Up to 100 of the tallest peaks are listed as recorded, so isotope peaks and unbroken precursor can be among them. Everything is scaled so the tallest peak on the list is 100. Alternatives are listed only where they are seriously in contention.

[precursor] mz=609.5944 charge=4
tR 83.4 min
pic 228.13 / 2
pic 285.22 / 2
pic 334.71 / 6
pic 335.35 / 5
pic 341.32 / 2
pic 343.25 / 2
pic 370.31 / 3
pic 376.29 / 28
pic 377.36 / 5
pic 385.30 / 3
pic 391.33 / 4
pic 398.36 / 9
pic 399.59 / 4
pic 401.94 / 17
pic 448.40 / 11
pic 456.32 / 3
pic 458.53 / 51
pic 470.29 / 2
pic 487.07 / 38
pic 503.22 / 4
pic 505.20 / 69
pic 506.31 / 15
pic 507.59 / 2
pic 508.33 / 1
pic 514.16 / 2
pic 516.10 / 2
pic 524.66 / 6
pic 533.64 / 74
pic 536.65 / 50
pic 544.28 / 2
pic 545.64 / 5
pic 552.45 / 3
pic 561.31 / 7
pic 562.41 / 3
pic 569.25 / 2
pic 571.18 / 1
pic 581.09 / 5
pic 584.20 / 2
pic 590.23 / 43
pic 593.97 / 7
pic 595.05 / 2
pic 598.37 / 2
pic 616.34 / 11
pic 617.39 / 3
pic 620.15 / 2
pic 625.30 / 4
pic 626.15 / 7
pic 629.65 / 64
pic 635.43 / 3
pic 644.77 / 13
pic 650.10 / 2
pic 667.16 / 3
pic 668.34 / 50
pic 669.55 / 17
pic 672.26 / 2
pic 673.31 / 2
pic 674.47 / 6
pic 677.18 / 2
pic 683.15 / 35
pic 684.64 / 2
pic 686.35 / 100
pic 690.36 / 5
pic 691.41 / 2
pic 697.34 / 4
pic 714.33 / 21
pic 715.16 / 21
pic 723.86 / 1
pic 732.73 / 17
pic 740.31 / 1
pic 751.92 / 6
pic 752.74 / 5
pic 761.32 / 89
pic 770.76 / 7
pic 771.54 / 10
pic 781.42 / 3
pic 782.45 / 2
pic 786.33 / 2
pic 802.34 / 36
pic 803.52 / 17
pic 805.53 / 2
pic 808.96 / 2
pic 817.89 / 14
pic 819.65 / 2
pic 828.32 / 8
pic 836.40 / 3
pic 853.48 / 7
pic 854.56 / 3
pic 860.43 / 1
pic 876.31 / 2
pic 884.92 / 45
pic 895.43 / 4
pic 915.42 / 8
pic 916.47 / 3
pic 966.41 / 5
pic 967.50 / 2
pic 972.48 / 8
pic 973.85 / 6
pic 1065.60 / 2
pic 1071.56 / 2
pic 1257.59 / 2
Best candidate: [+229.1629]-GTDLWLGVDALGLNIYEK[+229.1629]
Reliability: high
Alternatives: none close
Molecular formula: C107[13C]8H181N23[15N]2O32
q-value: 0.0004
Organism: Homo sapiens
Measured neutral mass: 2434.348 Da
Ion assignments: 334.71: y3²⁺, 376.29: y1, 377.36: y1 M+1, 391.33: y4²⁺, 401.94: b5²⁺, 448.40: y5²⁺, 503.22: b3, 505.20: y2, 506.31: y2 M+1, 593.97: b9²⁺, 616.34: b4, 617.39: b4 M+1, 625.30: y9²⁺, 629.65: b10²⁺, 668.34: y3, 683.15: y10²⁺, 686.35: b11²⁺, 714.33: b12²⁺, 732.73: y11²⁺, 761.32: y12²⁺, 781.42: y4, 782.45: y4 M+1, 802.34: b5, 803.52: b5 M+1, 817.89: y13²⁺, 828.32: b14²⁺, 884.92: b15²⁺, 895.43: y5, 915.42: b6, 916.47: b6 M+1, 972.48: b7, 1071.56: b8, 1257.59: b10

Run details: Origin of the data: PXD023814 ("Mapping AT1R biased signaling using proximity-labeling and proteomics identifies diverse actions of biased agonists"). Organism of origin: Homo sapiens. The study maps proteins near the angiotensin II type 1 receptor (AT1R) after stimulation with six ligands of different bias (full agonist, partial agonist, G protein-biased and beta-arrestin-biased agonists) at 90 s, 10 min and 60 min, using APEX peroxidase proximity labeling in receptor-overexpressing cells. Biotinylated proteins were enriched and quantified by multiplexed TMT proteomics, with four independent experiments per time point. The proteins were cleaved with trypsin. The spectra were recorded with CID fragmentation. Expect fragment mass errors of up to 0.5 m/z.